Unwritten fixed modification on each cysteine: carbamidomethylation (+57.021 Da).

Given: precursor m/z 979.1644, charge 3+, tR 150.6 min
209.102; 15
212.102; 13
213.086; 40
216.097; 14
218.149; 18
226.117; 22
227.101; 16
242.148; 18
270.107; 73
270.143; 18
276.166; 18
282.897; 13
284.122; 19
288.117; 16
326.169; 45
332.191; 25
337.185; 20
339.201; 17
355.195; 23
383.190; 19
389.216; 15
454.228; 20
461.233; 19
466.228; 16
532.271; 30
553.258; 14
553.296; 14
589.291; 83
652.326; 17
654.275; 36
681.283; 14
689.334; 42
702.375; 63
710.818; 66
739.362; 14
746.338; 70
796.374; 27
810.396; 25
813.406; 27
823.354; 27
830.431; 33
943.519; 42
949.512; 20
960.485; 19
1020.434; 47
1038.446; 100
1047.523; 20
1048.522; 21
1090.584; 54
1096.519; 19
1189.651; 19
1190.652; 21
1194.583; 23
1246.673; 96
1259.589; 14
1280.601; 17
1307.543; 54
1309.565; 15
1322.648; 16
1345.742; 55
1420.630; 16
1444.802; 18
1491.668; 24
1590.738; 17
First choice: YPSFGEAASQPDGLAVVGVFLQIGAENAK (0.98)
Modifications: none; Theoretical neutral mass: 2934.4763 Da; Share of listed intensity explained: 62%; Cleavages seen: 18 of 28; Protein: Carbonic anhydrase (LOC115570135, A0A671WGW8); Position in protein: 154-182
Ion assignments:
218.15,y2 +AK
332.19,y3 +N
461.23,y4 +E
532.27,y5 +A
589.29,y6 +G
702.38,y7 +I
830.43,y8 +Q
943.52,y9 +L
1090.58,y10 +F
1189.65,y11 +V
1246.67,y12 +G
1345.74,y13 +V
1444.80,y14 +V
949.51,y19^2
681.28,b6
823.35,b8 +AA
1038.45,b10 +SQ
1307.54,b13 +PDG
1420.63,b14 +L
1491.67,b15 +A
1590.74,b16 +V
813.41,y8-NH3
1020.43,b10-H2O
213.09,internal PD
216.10,internal SQ
226.12,internal QP
242.15,internal LQ
270.11,internal PDG
383.19,internal PDGL
389.22,internal FLQ
454.23,internal PDGLA
553.30,internal PDGLAV
1190.65,y11+i

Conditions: Source organism: Sparus aurata. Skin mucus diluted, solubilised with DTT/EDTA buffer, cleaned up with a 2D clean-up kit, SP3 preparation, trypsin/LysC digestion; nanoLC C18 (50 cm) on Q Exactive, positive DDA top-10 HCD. Recorded for this sample: material: skin mucus; treatment: hypoxia. Protein cleavage by trypsin. The measurements were made on Q Exactive.